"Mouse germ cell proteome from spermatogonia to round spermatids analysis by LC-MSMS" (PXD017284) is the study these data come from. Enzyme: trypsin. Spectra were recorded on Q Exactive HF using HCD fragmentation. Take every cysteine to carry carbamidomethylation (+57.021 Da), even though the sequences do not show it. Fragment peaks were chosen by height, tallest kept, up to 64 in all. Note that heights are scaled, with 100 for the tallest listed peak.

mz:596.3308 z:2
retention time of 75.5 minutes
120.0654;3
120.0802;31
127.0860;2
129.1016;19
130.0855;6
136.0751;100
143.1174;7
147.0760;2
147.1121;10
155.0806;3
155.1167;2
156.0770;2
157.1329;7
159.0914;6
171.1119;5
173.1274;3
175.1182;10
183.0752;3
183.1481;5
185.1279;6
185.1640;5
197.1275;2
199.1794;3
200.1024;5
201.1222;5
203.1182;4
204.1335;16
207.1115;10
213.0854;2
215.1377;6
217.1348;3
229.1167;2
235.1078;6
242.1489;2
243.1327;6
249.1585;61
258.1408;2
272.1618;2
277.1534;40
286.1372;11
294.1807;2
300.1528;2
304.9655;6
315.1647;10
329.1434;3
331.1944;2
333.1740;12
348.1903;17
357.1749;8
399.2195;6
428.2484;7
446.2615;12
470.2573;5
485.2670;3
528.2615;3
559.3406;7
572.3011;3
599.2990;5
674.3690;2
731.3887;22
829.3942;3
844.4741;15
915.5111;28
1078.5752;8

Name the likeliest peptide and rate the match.
IYAIGDILEGK
ID confidence: 99%
Runners-up: n/a

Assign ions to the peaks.
136.08 = immonium Y; 249.16 = a_2; 277.15 = b_2; 915.51 = y_9; 731.39 = y_7; 129.10 = y_1-H2O; 348.19 = b_3; 204.13 = y_2; 844.47 = y_8; 446.26 = y_4; 333.17 = y_3; 286.14 = int(IGD); 147.11 = y_1; 315.16 = y_3-H2O; 207.11 = int(YA-CO); 1078.58 = y_10; 357.17 = int(AIGD); 428.25 = y_4-H2O; 143.12 = int(IG-CO); 559.34 = y_5; 157.13 = int(AI-CO); 130.09 = y_1-NH3; 235.11 = int(YA); 399.22 = int(IGDI); 243.13 = int(LE); 215.14 = int(LE-CO); 185.13 = int(AI); 201.12 = int(DI-CO); 171.11 = int(IG); 229.12 = int(DI); 674.37 = y_6; 242.15 = int(AIG); 300.15 = int(LEG)

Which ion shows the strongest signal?
Identity of m/z 136.0751: immonium Y - the immonium ion of tyrosine.

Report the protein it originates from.
Thioredoxin reductase 1, cytoplasmic (Txnrd1, Q9JMH6), residues 443 to 453.

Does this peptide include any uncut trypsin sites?
None present.